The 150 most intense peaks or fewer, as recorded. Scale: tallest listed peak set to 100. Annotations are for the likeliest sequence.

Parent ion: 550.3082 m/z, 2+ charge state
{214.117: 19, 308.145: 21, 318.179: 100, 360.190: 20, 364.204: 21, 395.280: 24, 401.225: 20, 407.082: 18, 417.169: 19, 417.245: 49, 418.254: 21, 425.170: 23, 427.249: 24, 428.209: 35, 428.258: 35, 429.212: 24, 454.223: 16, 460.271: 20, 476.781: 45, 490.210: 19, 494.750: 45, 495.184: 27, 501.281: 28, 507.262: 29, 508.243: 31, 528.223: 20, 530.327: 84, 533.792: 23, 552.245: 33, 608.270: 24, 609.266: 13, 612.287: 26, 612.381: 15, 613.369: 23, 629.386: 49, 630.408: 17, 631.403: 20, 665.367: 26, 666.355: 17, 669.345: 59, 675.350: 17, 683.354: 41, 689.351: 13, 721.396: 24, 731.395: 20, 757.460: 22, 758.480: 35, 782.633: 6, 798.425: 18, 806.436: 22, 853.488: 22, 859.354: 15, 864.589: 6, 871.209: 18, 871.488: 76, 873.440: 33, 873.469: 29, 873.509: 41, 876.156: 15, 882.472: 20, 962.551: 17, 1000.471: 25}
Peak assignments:
mz,ion
318.179,y3
417.245,y4
530.327,y5
612.381,y6-NH3
629.386,y6
665.367,b6-H2O
666.355,b6-NH3
757.460,y7
871.488,y8
Candidate: EVNQVLVNGK, 0.99
PTMs: none
Calculated mass: 1098.6033 Da
Mass error: -1.3 ppm
Explained intensity: 26%
Cleavages seen: 6 of 9
Neutral mass: 1098.602 Da

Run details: Sampled organism(s): Flavobacterium johnsoniae. Recorded for this sample: medium: CYE medium. The digesting enzyme was trypsin. Acquired on timsTOF Pro.